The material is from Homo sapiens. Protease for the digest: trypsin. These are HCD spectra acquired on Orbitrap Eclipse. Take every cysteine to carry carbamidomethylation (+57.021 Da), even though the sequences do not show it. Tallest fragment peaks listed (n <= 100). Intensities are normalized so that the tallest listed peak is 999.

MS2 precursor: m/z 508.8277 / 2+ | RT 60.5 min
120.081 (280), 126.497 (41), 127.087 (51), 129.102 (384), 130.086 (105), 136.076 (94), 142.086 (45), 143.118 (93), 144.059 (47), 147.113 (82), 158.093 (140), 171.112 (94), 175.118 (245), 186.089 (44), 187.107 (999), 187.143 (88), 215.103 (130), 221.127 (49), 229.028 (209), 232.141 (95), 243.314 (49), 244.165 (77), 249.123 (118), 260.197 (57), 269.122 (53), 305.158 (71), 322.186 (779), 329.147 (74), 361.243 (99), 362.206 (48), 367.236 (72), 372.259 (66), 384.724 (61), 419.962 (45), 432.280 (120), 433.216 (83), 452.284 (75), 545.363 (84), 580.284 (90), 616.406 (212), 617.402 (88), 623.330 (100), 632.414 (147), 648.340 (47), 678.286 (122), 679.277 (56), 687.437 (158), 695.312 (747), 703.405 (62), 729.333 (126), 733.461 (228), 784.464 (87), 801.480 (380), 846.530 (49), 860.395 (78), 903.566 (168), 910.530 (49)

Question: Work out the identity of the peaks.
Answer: 120.081: immonium F, 129.102: y(1)-H2O, 130.086: y(1)-NH3, 143.118: a(2), 147.113: y(1), 171.112: b(2), 244.165: y(2), 367.236: y(6)²⁺, 372.259: y(3), 452.284: y(8)²⁺, 632.414: y(5), 733.461: y(6), 903.566: y(8)

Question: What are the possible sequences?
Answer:
  LGLTFLKPK	almost certain, 99%

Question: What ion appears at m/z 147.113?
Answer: m/z 147.113, ion y(1), the last residue (K), charge 1+.

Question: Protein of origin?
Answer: Tubulin-specific chaperone D (TBCD, Q9BTW9), residues 304 to 312.

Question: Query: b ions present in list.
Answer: b2.

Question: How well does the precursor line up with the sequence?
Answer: The error is -2.1 ppm, given a calculated m/z of 508.8288.